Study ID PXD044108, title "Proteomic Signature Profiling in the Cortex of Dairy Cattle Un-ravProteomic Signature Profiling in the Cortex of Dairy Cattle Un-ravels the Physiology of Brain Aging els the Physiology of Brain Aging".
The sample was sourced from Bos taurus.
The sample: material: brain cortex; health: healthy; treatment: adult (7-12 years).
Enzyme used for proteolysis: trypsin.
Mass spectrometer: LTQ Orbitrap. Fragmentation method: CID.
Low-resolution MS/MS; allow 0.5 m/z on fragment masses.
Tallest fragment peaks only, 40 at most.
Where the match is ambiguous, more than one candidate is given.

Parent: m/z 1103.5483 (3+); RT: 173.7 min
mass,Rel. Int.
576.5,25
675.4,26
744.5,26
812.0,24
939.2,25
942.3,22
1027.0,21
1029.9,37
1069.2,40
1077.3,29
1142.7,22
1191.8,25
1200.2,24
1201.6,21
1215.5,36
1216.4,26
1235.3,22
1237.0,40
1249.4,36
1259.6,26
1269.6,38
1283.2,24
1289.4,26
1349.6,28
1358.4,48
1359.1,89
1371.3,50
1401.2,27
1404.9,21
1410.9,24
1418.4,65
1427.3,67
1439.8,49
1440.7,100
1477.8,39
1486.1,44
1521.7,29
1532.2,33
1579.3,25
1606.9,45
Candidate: PGLYYGQC(cam)SEIC(cam)GSNHSFMPIVLELVPLK
ID confidence: 90%
Modifications: carbamidomethylation on C8 and carbamidomethylation on C12 | Chemical formula: C149H230N36O43S3 | Monoisotopic mass: 3307.6080 Da | Precursor mass error: +4.6 ppm | Share of listed intensity explained: 31% | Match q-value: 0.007 | Neutral mass: 3307.623 Da
Peaks accounted for: 1427.3 (b25++); 1418.4 (b25-H2O++); 1439.8 (y25++); 1358.4 (y24++); 1486.1 (y13); 1029.9 (b18++); 1249.4 (b22++); 1521.7 (y26++); 939.2 (b8); 812.0 (y14++); 1200.2 (b21++)